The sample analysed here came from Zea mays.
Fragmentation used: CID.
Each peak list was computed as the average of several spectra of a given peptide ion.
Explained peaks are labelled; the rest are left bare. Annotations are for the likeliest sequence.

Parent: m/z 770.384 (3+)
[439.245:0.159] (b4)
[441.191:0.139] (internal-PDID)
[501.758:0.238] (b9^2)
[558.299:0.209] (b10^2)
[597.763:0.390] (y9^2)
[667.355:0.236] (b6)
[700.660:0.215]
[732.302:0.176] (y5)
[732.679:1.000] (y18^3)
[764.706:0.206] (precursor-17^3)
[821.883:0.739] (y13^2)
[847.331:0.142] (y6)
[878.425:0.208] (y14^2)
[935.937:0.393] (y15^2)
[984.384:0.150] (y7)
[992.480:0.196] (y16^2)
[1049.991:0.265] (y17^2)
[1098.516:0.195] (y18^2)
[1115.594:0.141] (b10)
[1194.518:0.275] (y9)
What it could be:
1) LPDIDIPTHLPLHDYC[Carbamidomethyl]FSR (99%)
Molecular formula: C105H157N27O30S
Matched intensity: 96%
Cleavages seen: 11 of 18